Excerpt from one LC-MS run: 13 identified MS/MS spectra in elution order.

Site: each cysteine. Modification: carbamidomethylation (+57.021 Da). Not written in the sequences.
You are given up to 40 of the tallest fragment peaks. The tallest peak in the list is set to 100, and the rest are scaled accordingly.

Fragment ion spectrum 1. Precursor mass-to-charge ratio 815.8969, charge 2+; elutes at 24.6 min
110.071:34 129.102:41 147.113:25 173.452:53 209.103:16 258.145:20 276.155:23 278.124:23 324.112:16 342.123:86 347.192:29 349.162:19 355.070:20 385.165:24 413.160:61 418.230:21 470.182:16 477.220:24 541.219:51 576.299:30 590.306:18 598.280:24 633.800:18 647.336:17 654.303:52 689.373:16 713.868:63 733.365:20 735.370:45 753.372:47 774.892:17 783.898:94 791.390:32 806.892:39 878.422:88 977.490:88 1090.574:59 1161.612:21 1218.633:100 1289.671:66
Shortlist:
#1 M[Oxidation]GHAGAIVSGSAGTAAEK (confidence 99%)
Matched peaks:
y1 147.113
y2 276.155
y3 347.192
y4 418.230
y6 576.299
y7 647.336
y9 791.390
y10 878.422
y11 977.490
y12 1090.574
y13 1161.612
y14 1218.633
y15 1289.671
y16^2+ 713.868
b3 342.123
b4 413.160
b5 470.182
b6 541.219
b7 654.303
b8 753.372
y1-H2O 129.102
y2-H2O 258.145
b3-CH4SO 278.124
b3-H2O 324.112
b4-CH4SO 349.162
b6-CH4SO 477.220
b7-CH4SO 590.306
b8-CH4SO 689.373
b14-H2O^2+ 598.280
b15-H2O^2+ 633.800
a4 385.165
prec-CH4SO^2+ 783.898
prec-H2O^2+ 806.892
internal HA 209.103
immonium H 110.071

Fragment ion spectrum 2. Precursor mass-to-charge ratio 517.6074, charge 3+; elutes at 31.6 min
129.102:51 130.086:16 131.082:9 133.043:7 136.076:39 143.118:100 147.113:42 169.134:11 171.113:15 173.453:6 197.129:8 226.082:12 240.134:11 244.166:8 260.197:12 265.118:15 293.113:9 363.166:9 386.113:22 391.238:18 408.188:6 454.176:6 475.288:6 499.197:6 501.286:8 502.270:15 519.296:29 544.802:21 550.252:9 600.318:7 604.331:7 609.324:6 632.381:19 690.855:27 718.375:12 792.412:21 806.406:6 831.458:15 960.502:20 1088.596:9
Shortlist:
#1 GIYEKELNEQTVK (confidence 99%)
Matched peaks:
y1 147.113
y4 475.288
y5 604.331
y6 718.375
y7 831.458
y8 960.502
y9 1088.596
y9^2+ 544.802
y10^2+ 609.324
y11^2+ 690.855
b2 171.113
y1-H2O 129.102
y1-NH3 130.086
y10-H2O^2+ 600.318
a2 143.118
internal YE-CO 265.118
internal YE 293.113
internal YEKE 550.252
immonium Y 136.076
Another precursor seems to contribute: ENCIQMIK/2 at m/z 518.25, with y2 260.197, y3 391.238, y4 519.296, y5 632.381, y6 792.412

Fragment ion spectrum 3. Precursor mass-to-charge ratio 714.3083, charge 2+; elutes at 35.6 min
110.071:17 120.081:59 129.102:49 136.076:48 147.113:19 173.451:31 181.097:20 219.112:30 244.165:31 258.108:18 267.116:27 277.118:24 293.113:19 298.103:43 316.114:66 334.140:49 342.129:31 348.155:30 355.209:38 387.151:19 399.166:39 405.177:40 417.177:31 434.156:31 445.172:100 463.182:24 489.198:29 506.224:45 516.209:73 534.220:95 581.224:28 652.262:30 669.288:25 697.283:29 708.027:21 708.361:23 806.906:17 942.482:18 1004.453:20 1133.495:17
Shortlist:
#1 M[Oxidation]FEGDEIAQDEK (confidence 90%)
Matched peaks:
y1 147.113
y9 1004.453
y10 1133.495
y1-H2O 129.102
b4-CH4SO 417.177
a2 267.116
immonium F 120.081

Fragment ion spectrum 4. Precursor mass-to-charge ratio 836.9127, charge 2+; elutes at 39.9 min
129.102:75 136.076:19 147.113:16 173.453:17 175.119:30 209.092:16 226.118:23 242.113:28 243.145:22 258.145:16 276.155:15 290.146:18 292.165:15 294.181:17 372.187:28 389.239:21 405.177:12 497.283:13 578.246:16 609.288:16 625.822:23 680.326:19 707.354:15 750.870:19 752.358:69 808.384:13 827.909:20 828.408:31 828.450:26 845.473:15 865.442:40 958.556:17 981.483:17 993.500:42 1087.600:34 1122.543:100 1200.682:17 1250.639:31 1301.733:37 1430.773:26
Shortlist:
#1 ATSYKEQISFVEDR (confidence 99%)
Matched peaks:
y1 175.119
y2 290.146
y6 752.358
y7 865.442
y8 993.500
y9 1122.543
y10 1250.639
y10^2+ 625.822
y11^2+ 707.354
y12^2+ 750.870
b6 680.326
b7 808.384
b3-H2O 242.113
b4-H2O 405.177
prec-H2O^2+ 827.909
internal KE 258.145
internal YK 292.165
immonium Y 136.076
prec-H2O^2+ 13C 828.408
Another precursor seems to contribute: NKETIELNQTIIEK/2 at m/z 836.96, with y1 147.113, b2 243.145, y2 276.155, b3 372.187, y3 389.239, b7 828.450, y7 845.473, y8 958.556, y9 1087.600, y10 1200.682, y11 1301.733, y12 1430.773

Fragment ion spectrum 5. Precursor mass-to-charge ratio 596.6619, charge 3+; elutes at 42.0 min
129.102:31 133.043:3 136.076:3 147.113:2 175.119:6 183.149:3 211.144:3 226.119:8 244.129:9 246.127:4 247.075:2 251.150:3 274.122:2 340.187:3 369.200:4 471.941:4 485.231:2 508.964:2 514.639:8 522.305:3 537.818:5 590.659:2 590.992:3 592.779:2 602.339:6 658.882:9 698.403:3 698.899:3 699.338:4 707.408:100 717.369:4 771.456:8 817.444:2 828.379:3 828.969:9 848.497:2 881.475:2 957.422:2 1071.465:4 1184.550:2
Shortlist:
#1 MDKPLEISTIETVRR (confidence 99%)
Matched peaks:
y1 175.119
y9^2+ 537.818
y10^2+ 602.339
y11^2+ 658.882
y12^2+ 707.408
y12^3+ 471.941
y13^2+ 771.456
y13^3+ 514.639
y14^2+ 828.969
b2 247.075
y12-H2O^2+ 698.403
y12-NH3^2+ 698.899
prec-H2O^3+ 590.659
prec-NH3^3+ 590.992
internal PL-CO 183.149
internal PL 211.144
internal DK 244.129
internal PLE 340.187

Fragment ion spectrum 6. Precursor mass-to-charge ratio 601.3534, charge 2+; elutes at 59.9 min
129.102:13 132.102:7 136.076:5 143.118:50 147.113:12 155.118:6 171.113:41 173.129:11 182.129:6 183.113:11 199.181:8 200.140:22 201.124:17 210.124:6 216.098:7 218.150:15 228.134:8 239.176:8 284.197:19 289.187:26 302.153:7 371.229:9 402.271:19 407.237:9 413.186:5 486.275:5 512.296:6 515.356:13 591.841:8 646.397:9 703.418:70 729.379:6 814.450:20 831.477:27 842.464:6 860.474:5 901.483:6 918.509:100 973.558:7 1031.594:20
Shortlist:
#1 GLLSQGMLLAAK (confidence 99%)
Matched peaks:
y1 147.113
y2 218.150
y3 289.187
y4 402.271
y5 515.356
y6 646.397
y7 703.418
y8 831.477
y9 918.509
y10 1031.594
b2 171.113
b3 284.197
b4 371.229
y1-H2O 129.102
y2-H2O 200.140
y2-NH3 201.124
y8-NH3 814.450
y9-NH3 901.483
a2 143.118
internal SQ 216.098
internal GML 302.153

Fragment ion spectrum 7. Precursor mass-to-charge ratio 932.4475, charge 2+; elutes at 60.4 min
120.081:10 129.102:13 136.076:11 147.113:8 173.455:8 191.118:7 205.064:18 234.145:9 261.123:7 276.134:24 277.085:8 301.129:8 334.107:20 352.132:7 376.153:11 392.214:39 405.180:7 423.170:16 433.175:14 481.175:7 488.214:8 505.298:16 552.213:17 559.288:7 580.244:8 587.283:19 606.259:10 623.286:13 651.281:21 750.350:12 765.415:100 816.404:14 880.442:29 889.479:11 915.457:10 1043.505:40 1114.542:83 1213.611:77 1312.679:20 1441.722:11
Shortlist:
#1 AFGM[Oxidation]EVVAYDPYISASK (confidence 99%)
Matched peaks:
y1 147.113
y2 234.145
y4 392.214
y5 505.298
y7 765.415
y8 880.442
y9 1043.505
y10 1114.542
y11 1213.611
y12 1312.679
y13 1441.722
b3 276.134
b4 423.170
b5 552.213
b6 651.281
b7 750.350
y1-H2O 129.102
b5-CH4SO 488.214
b6-CH4SO 587.283
a2 191.118
a6 623.286
internal GM[Oxidation] 205.064
internal PY 261.123
internal M[Oxidation]E 277.085
internal GM[Oxidation]E 334.107
internal FGM[Oxidation] 352.132
internal M[Oxidation]EV 376.153
internal GM[Oxidation]EV 433.175
internal FGM[Oxidation]E 481.175
immonium F 120.081
immonium Y 136.076

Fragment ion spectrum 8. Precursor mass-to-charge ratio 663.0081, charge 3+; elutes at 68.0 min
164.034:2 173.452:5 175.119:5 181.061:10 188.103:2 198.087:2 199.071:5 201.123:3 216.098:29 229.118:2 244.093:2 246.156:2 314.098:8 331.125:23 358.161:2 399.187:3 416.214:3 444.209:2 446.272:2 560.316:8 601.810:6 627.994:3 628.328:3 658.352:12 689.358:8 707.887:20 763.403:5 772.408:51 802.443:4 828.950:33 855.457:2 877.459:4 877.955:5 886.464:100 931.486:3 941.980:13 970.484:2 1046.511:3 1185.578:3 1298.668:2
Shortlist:
#1 SQDIEVIRDEIENSIAR (confidence 99%)
Matched peaks:
y1 175.119
y2 246.156
y4 446.272
y5 560.316
y6 689.358
y7 802.443
y8 931.486
y9 1046.511
y10^2+ 601.810
y11^2+ 658.352
y12^2+ 707.887
y13^2+ 772.408
y14^2+ 828.950
y15^2+ 886.464
b2 216.098
b3 331.125
b4 444.209
b10 1185.578
b11 1298.668
y13-H2O^2+ 763.403
y15-H2O^2+ 877.459
y15-NH3^2+ 877.955
y16-NH3^2+ 941.980
b2-H2O 198.087
b2-NH3 199.071
b3-NH3 314.098
a2 188.103
a4 416.214
internal SI 201.123
internal DI 229.118
internal QD 244.093
internal DIE 358.161

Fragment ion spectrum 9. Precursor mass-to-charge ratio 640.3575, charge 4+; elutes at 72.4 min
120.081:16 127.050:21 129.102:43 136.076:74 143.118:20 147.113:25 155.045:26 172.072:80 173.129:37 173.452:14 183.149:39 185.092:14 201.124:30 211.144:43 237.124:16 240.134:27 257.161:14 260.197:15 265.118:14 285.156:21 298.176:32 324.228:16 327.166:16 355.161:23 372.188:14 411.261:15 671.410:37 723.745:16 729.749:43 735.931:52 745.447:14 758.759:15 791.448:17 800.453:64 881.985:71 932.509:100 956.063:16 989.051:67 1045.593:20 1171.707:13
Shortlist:
#1 GNISPLLTYEEGINALKKEDIIK (confidence 99%)
Matched peaks:
y1 147.113
y2 260.197
y6 745.447
y10 1171.707
y12^2+ 671.410
y13^2+ 735.931
y14^2+ 800.453
y15^2+ 881.985
y16^2+ 932.509
y17^2+ 989.051
y18^2+ 1045.593
y19^3+ 729.749
y20^3+ 758.759
b2 172.072
b3 285.156
b4 372.188
y1-H2O 129.102
y14-H2O^2+ 791.448
b2-NH3 155.045
b4-NH3 355.161
a3 257.161
internal IS-CO 173.129
internal PL-CO 183.149
internal SP 185.092
internal IS 201.124
internal PL 211.144
internal TY-CO 237.124
internal TY 265.118
internal ISP 298.176
internal PLL 324.228
internal ISPL 411.261
immonium Y 136.076

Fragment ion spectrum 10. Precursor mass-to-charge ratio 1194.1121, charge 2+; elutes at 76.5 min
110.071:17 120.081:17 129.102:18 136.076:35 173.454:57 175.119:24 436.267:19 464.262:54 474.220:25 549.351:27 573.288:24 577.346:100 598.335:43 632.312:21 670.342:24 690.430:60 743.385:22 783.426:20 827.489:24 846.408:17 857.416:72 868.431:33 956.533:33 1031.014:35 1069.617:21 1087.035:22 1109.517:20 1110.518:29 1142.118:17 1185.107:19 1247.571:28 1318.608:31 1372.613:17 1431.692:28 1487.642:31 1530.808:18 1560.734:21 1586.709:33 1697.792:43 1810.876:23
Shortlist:
#1 VVQHLIHELAFQDGSDYLFR (confidence 99%)
Matched peaks:
y1 175.119
y4 598.335
y7 857.416
y10 1247.571
y11 1318.608
y12 1431.692
y13 1560.734
y14 1697.792
y15 1810.876
y17^2+ 1031.014
b4 464.262
b5 577.346
b6 690.430
b7 827.489
b8 956.533
b9 1069.617
b13 1530.808
a4 436.267
a5 549.351
prec-H2O^2+ 1185.107
immonium H 110.071
immonium F 120.081
immonium Y 136.076

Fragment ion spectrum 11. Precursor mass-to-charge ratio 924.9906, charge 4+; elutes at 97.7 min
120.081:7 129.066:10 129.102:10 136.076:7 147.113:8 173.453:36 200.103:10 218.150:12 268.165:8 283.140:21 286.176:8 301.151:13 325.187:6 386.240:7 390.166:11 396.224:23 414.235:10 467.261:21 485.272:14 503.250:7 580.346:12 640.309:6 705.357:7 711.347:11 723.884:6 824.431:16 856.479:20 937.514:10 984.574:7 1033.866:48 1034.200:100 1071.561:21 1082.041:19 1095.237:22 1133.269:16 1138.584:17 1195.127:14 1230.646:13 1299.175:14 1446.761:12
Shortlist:
#1 GAATLALPYEIHAIIGATENMIGGNAYKPDDVLVAK (confidence 90%)
Matched peaks:
y1 147.113
y2 218.150
y8 856.479
y9 984.574
y14 1446.761
y14^2+ 723.884
y21^2+ 1082.041
y22^2+ 1138.584
y23^2+ 1195.127
y24^2+ 1230.646
y25^2+ 1299.175
y29^3+ 1033.866
y30^3+ 1071.561
y31^3+ 1095.237
b2 129.066
b3 200.103
b4 301.151
b5 414.235
b6 485.272
y1-H2O 129.102
b4-H2O 283.140
b5-H2O 396.224
b6-H2O 467.261
b7-H2O 580.346
a5 386.240
internal ATL-H2O 268.165
internal ATL 286.176
internal PYE 390.166
internal LPYE 503.250
internal PYEIH 640.309
internal PYEIHA 711.347
immonium Y 136.076
y29^3+ 13C 1034.200

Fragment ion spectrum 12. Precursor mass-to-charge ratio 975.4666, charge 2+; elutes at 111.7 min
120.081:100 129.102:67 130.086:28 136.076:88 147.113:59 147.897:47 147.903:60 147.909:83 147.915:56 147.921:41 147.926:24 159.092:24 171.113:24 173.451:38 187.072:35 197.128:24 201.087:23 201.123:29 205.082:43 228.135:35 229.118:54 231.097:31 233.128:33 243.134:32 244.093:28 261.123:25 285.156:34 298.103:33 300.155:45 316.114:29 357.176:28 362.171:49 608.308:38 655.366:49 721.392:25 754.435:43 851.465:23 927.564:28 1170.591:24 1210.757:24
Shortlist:
#1 ELIAEVVSEAEFAVEEGE (confidence 90%)
Matched peaks:
y2 205.082
b2 243.134
b6 655.366
b7 754.435
b11 1170.591
y2-H2O 187.072
y3-H2O 316.114
internal AEV 300.155
immonium F 120.081

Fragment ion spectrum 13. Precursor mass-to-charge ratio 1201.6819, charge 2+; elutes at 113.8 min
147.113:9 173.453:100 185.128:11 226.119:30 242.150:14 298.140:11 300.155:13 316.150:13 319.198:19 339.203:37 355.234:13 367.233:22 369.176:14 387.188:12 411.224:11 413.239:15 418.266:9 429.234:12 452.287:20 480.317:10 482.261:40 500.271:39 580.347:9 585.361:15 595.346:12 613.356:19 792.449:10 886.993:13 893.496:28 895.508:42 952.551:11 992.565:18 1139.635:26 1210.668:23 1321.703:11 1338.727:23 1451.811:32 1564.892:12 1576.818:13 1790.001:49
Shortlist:
#1 LALDSLPQIIQAFVTSSSLVATK (confidence 98%)
Matched peaks:
y1 147.113
y3 319.198
y4 418.266
y8 792.449
y9 893.496
y10 992.565
y11 1139.635
y12 1210.668
y13 1338.727
y14 1451.811
y15 1564.892
y17 1790.001
y17^2+ 895.508
b2 185.128
b4 413.239
b5 500.271
b6 613.356
y13-NH3 1321.703
y17-NH3^2+ 886.993
b5-H2O 482.261
b6-H2O 595.346
a6 585.361
internal PQ 226.119
internal QI 242.150
internal LDS-H2O 298.140
internal ALD 300.155
internal LDS 316.150
internal LPQ 339.203
internal QII 355.234
internal ALDS 387.188
internal LDSL 429.234
internal LPQI 452.287
internal PQIIQ 580.347

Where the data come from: The study's record names Sulfurospirillum multivorans and Sulfurospirillum cavolei NBRC 109482. Experimental condition: material: cells; extract: crude extract, short SDS gel cleanup. Digestion was done with trypsin. Which instrument and fragmentation? Orbitrap Fusion and HCD.